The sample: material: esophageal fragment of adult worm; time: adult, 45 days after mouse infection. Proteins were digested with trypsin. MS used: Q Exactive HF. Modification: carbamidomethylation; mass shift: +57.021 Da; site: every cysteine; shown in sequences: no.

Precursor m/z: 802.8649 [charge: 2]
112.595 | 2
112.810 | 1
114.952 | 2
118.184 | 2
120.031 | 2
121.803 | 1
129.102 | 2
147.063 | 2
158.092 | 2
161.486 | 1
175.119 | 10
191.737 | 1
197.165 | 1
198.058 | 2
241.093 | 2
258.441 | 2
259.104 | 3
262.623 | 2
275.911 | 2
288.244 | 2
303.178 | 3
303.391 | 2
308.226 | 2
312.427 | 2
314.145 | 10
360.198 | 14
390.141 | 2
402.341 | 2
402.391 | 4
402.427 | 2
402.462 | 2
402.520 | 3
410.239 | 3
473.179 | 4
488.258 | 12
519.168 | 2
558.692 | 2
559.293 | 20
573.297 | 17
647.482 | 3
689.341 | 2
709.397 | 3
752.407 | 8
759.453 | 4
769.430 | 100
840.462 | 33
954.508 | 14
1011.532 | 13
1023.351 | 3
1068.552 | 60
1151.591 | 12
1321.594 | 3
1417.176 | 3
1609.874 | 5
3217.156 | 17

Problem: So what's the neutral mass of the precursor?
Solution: Evaluating 2 × (m/z − 1.00728) gives 1603.715 Da.

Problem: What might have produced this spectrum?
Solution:
#1 SGGGMM(+15.99)GGNAPLAQGQR (almost certain)

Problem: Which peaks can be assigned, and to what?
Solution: 158.092 = y1-NH3, 175.119 = y1, 241.093 = b4-H2O, 259.104 = b4, 303.178 = y2, 314.145 = int. QGQ, 360.198 = y3, 390.141 = b5, 410.239 = int. PLAQ, 473.179 = b6-CH4SO, 488.258 = y4, 519.168 = b6-H2O, 559.293 = y5, 752.407 = y7-NH3, 769.430 = y7, 840.462 = y8, 954.508 = y9, 1011.532 = y10, 1068.552 = y11, 1151.591 = y12-CH4SO

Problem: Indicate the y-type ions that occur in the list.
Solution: y1, y2, y3, y4, y5, y7, y8, y9, y10 and y11.

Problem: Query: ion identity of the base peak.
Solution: The peak at m/z 769.430 is the ion y7, which here means the last 7 residues (PLAQGQR), charge 1+.

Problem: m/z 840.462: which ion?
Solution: The ion y8 accounts for m/z 840.462: the last 8 residues (APLAQGQR), charge 1+.

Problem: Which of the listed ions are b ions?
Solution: b4 and b5.